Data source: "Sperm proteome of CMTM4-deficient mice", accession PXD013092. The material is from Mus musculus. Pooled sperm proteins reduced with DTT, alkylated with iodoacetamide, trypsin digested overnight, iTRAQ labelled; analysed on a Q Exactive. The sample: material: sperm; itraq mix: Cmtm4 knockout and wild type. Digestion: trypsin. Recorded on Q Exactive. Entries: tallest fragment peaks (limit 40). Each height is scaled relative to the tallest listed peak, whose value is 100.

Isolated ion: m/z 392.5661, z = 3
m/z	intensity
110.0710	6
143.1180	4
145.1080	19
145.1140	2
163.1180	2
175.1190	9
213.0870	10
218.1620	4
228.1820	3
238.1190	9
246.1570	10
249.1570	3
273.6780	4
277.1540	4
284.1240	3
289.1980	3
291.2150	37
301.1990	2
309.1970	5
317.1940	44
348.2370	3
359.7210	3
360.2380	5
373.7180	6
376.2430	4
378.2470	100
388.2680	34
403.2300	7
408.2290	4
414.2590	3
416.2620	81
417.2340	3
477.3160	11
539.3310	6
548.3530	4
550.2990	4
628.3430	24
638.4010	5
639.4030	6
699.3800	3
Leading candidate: (itraq4)-TAVPDAVSK(itraq4) [secure]
Monoisotopic mass: 1174.6801 Da | Error: -3.1 ppm | Intensity explained: 78% | Backbone bonds with an ion: 7 of 8 | Precursor neutral mass: 1174.676 Da
Interpreted peaks:
- 378.2470: y2
- 416.2620: b3
- 317.1940: b2
- 291.2150: y1
- 388.2680: a3
- 628.3430: b5
- 145.1080: whole tag
- 477.3160: y3
- 246.1570: b1
- 213.0870: internal PD
- 360.2380: y2-18
- 548.3530: y4
- 218.1620: a1
- 289.1980: a2
- 284.1240: internal PDA
- 699.3800: b6